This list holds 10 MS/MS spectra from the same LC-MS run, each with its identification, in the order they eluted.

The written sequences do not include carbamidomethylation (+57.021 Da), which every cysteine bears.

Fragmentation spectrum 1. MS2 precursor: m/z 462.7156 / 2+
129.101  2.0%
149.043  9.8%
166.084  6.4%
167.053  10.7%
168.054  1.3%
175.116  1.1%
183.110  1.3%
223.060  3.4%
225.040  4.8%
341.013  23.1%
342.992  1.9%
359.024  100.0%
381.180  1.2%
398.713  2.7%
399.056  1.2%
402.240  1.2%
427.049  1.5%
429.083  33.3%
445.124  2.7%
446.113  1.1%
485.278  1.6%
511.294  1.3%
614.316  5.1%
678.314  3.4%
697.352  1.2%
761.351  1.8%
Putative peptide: VM[Oxidation]EM[Oxidation]LNR
Certainty: 0.90
Mods: oxidation on M2 and oxidation on M4 | Share of listed intensity explained: 3% | Bond coverage: 3 of 6 | Stretches of unproven order: V1-M2, E3-M4, L5-N6
What each peak is: 175.116 (y1); 402.240 (y3); 678.314 (y5)

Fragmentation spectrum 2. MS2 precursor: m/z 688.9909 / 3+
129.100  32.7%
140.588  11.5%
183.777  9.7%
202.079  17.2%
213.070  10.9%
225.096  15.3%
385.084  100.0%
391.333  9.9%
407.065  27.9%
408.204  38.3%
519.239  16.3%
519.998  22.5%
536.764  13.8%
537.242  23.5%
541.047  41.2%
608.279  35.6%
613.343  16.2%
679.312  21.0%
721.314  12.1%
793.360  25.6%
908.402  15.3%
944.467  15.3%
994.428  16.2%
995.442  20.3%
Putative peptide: KFSHLNSEQSNNAAESSSK
Certainty: 0.90
Mods: none | Share of listed intensity explained: 40% | Bond coverage: 7 of 18 | Stretches of unproven order: K1-L5, N6-Q9, S10-N11, S16-K19
What each peak is: 129.100 (y1-18); 408.204 (y4); 519.239 (y5-18); 537.242 (y5); 608.279 (y6); 613.343 (b5); 679.312 (y7); 793.360 (y8); 994.428 (y10)

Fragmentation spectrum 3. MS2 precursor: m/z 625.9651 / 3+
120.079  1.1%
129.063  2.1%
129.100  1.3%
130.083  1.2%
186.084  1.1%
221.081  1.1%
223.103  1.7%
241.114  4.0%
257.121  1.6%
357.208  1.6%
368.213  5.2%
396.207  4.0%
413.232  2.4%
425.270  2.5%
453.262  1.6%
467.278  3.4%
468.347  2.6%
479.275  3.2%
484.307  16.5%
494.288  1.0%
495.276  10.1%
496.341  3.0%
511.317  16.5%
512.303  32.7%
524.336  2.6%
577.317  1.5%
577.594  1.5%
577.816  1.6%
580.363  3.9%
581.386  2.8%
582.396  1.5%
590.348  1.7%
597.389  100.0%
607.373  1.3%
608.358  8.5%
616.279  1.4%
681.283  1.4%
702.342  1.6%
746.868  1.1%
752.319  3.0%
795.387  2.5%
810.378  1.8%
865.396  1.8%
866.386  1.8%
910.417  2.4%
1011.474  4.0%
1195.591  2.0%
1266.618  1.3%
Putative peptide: AGQESHAAITDFDRTEK
Certainty: 0.90
Mods: none | Share of listed intensity explained: 11% | Bond coverage: 10 of 16 | Stretches of unproven order: A1-G2, E4-S5, F12-E16
What each peak is: 120.079 (F immonium); 129.063 (b2); 129.100 (y1-18); 130.083 (y1-17); 257.121 (b3); 681.283 (b7); 702.342 (y12^2); 752.319 (b8); 795.387 (y6); 810.378 (y14^2); 865.396 (b16^2); 910.417 (y7); 1011.474 (y8); 1195.591 (y10); 1266.618 (y11)

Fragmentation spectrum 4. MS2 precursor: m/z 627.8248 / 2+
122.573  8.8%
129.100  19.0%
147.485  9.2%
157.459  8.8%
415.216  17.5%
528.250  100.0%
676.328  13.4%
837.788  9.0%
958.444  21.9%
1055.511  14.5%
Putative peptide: KAPPANPFCPR
Certainty: 0.90
Mods: only the fixed ones | Share of listed intensity explained: 67% | Bond coverage: 3 of 10 | Stretches of unproven order: K1-A2, P4-N6, P7-R11
What each peak is: 528.250 (y9^2); 676.328 (y5); 958.444 (y8); 1055.511 (y9)

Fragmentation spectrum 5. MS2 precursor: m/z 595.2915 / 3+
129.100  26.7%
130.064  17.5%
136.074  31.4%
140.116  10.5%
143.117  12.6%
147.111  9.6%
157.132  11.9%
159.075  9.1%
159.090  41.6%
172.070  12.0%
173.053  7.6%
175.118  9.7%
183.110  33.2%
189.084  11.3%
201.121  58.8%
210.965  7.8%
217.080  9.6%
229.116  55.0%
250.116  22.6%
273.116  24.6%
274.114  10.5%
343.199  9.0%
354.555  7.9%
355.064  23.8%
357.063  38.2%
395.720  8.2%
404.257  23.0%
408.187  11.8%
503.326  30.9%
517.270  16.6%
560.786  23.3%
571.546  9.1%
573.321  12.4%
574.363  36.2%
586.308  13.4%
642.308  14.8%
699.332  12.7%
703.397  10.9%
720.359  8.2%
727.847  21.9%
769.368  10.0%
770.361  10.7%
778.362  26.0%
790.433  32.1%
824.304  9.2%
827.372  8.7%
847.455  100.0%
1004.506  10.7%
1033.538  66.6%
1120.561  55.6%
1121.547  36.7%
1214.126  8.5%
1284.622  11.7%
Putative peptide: LDTGNYSWGSEAVTRK
Certainty: 0.99
Mods: none | Share of listed intensity explained: 70% | Bond coverage: 13 of 15 | Stretches of unproven order: L1-D2, T14-R15
What each peak is: 129.100 (y1-18); 136.074 (Y immonium); 147.111 (y1); 159.075 (int. TG); 159.090 (W immonium); 172.070 (int. GN); 189.084 (int. DT-28); 201.121 (a2); 217.080 (int. DT); 229.116 (b2); 273.116 (int. TGN); 274.114 (int. SW); 343.199 (y6-18^2); 395.720 (y7^2); 404.257 (y3); 503.326 (y4); 517.270 (y9^2); 560.786 (y10^2); 574.363 (y5); 642.308 (y11^2); 699.332 (y12^2); 703.397 (y6); 727.847 (y13^2); 769.368 (y14-18^2); 778.362 (y14^2); 790.433 (y7); 827.372 (y15-17^2); 847.455 (y8); 1033.538 (y9); 1120.561 (y10)

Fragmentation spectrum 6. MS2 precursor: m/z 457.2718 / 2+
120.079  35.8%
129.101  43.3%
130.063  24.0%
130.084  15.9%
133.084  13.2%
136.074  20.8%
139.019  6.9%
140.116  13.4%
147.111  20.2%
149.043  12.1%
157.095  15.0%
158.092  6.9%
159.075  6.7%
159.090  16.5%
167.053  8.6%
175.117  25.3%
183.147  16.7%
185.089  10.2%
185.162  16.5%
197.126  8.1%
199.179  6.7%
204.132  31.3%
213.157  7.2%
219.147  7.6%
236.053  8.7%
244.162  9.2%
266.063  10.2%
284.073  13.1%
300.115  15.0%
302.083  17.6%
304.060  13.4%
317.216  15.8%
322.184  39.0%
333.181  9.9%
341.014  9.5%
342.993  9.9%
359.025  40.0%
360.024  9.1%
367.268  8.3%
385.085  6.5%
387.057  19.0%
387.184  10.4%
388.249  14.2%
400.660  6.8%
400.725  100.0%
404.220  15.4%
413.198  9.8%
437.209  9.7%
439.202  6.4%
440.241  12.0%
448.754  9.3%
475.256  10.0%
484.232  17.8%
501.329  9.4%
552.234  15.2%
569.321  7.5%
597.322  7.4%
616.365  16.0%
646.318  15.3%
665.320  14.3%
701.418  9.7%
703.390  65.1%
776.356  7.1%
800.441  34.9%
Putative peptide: LPSDLALGK
Certainty: 0.99
Mods: none | Share of listed intensity explained: 43% | Bond coverage: 8 of 8 | Stretches of unproven order: none
What each peak is: 129.101 (y1-18); 130.084 (y1-17); 147.111 (y1); 183.147 (a2); 204.132 (y2); 300.115 (int. PSD); 317.216 (y3); 387.184 (int. SDLA); 388.249 (y4); 400.725 (y8^2); 413.198 (b4); 448.754 (precursor-17^2); 484.232 (int. PSDLA); 501.329 (y5); 569.321 (a6); 597.322 (b6); 616.365 (y6); 703.390 (y7); 800.441 (y8)

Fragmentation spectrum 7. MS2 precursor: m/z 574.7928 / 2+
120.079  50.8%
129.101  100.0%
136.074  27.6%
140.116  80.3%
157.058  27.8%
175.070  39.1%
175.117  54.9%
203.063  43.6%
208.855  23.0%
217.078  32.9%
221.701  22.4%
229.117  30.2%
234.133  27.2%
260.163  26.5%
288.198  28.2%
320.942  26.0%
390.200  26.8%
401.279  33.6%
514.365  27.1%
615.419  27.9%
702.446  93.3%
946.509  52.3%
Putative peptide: SDDESTLLIR
Certainty: 0.99
Mods: none | Share of listed intensity explained: 48% | Bond coverage: 7 of 9 | Stretches of unproven order: S1-D2, D3-E4
What each peak is: 175.070 (a2); 175.117 (y1); 203.063 (b2); 217.078 (int. ES); 288.198 (y2); 401.279 (y3); 514.365 (y4); 615.419 (y5); 702.446 (y6); 946.509 (y8)

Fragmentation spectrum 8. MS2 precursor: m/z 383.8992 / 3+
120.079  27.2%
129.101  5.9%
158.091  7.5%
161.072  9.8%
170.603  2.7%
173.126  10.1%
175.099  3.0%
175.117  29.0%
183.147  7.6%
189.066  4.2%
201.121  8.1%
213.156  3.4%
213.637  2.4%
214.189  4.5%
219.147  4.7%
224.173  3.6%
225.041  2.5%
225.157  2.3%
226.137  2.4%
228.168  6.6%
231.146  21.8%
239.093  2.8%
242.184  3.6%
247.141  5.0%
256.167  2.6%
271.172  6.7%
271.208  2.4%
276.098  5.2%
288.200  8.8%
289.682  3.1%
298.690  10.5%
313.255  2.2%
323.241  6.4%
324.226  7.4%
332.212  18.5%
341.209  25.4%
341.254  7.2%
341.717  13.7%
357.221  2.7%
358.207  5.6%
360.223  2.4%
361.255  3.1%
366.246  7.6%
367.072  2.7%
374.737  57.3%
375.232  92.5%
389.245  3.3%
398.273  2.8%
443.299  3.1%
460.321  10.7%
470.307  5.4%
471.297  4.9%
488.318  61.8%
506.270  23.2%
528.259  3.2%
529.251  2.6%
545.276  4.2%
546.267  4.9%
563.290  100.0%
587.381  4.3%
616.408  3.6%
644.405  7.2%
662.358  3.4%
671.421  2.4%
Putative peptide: KLVFVGMSLR
Certainty: 0.99
Mods: none | Share of listed intensity explained: 69% | Bond coverage: 8 of 9 | Stretches of unproven order: K1-L2
What each peak is: 120.079 (F immonium); 158.091 (y1-17); 161.072 (int. GM-28); 173.126 (int. SL-28); 175.117 (y1); 189.066 (int. GM); 201.121 (int. SL); 213.156 (int. LV); 214.189 (a2); 219.147 (int. VF-28); 224.173 (b2-18); 225.157 (b2-17); 242.184 (b2); 247.141 (int. VF); 271.172 (y2-17); 276.098 (int. GMS); 288.200 (y2); 313.255 (a3); 323.241 (b3-18); 324.226 (b3-17); 341.254 (b3); 357.221 (y3-18); 358.207 (y3-17); 360.223 (int. LVF); 375.232 (y3); 460.321 (a4); 470.307 (b4-18); 488.318 (b4); 506.270 (y4); 545.276 (y5-18); 546.267 (y5-17); 563.290 (y5); 587.381 (b5); 616.408 (a6); 644.405 (b6); 662.358 (y6)

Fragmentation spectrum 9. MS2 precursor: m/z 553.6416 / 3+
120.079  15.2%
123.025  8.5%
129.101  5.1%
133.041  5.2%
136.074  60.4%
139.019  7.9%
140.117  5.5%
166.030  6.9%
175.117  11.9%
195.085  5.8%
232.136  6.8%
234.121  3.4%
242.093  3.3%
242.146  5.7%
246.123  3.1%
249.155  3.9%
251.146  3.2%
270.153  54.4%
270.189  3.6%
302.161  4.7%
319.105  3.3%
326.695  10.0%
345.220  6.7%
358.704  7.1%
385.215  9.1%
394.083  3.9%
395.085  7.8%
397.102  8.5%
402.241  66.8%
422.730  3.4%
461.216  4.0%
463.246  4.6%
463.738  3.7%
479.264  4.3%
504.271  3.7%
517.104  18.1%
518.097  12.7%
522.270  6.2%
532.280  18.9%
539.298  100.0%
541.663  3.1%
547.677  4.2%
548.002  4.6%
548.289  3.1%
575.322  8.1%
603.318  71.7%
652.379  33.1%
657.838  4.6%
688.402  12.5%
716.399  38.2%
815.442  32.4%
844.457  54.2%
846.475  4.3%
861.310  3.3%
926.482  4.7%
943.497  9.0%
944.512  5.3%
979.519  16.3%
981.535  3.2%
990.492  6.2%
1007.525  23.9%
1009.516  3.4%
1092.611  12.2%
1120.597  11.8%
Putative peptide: RVEFALQYIHGIGR
Certainty: 0.99
Mods: none | Share of listed intensity explained: 82% | Bond coverage: 11 of 13 | Stretches of unproven order: R1-E3
What each peak is: 120.079 (b2-17^2); 136.074 (Y immonium); 175.117 (y1); 195.085 (int. HG); 232.136 (y2); 242.146 (int. LQ); 251.146 (int. IH); 270.153 (y5^2); 302.161 (b5^2); 326.695 (y6^2); 345.220 (y3); 358.704 (b6^2); 385.215 (b3); 402.241 (y4); 422.730 (b7^2); 463.738 (y8-17^2); 522.270 (y5-17); 532.280 (b4); 539.298 (y5); 575.322 (a5); 603.318 (b5); 652.379 (y6); 657.838 (b11^2); 688.402 (a6); 716.399 (b6); 815.442 (y7); 844.457 (b7); 926.482 (y8-17); 943.497 (y8); 979.519 (a8); 990.492 (b8-17); 1007.525 (b8); 1092.611 (a9); 1120.597 (b9)

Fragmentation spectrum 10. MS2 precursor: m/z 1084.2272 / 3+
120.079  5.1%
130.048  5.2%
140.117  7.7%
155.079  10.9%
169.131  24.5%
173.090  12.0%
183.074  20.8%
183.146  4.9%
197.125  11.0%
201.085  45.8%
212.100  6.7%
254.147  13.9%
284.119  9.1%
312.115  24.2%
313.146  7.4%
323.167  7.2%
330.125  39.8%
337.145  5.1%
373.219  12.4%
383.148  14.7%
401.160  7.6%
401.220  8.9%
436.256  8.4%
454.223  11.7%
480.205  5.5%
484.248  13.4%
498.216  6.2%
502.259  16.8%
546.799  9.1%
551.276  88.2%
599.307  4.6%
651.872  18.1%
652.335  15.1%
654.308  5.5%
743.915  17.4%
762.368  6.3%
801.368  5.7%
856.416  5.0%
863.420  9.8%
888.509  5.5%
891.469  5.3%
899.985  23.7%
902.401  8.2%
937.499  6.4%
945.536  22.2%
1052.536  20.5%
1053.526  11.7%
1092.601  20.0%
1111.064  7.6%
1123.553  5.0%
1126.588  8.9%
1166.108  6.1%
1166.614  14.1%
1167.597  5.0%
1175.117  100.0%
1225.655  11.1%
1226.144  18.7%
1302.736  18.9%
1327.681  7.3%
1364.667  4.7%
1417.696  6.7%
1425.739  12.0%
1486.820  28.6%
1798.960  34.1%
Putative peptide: EAEAPVGFTPPQLDPNTPSPIFGGSTGGLLRK
Certainty: 0.90
Mods: none | Share of listed intensity explained: 76% | Bond coverage: 15 of 31 | Stretches of unproven order: E1-A2, P11-D14, P15-T17, P18-S19, P20-I21, G24-K32
What each peak is: 120.079 (F immonium); 169.131 (int. PV-28); 173.090 (a2); 183.074 (b2-18); 197.125 (int. PV); 201.085 (b2); 212.100 (int. PN); 254.147 (int. PVG); 312.115 (b3-18); 313.146 (int. PNT); 323.167 (int. PPQ); 330.125 (b3); 383.148 (b4-18); 401.160 (b4); 454.223 (int. PQLD); 480.205 (b5-18); 498.216 (b5); 502.259 (int. PVGFT); 546.799 (y11^2); 551.276 (int. PPQLD); 599.307 (int. PVGFTP); 651.872 (y13^2); 654.308 (b7); 743.915 (y15^2); 801.368 (b8); 888.509 (y9); 891.469 (y18-17^2); 899.985 (y18^2); 945.536 (y10); 1092.601 (y11); 1126.588 (y22^2); 1166.108 (y23-18^2); 1166.614 (y23-17^2); 1175.117 (y23^2); 1302.736 (y13); 1327.681 (y26^2); 1425.739 (y28^2); 1486.820 (y15); 1798.960 (y18)

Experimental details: The study identifies Nicotiana benthamiana proteins that bind RNA fragments or signal sequences involved in selective small-RNA accumulation. RNA baits were used to trap interacting proteins, which were then identified by LC-MS/MS. Sample conditions: organism: Nicotiana benthamiana. Proteolysis: trypsin. These are HCD spectra acquired on Orbitrap Exploris 480.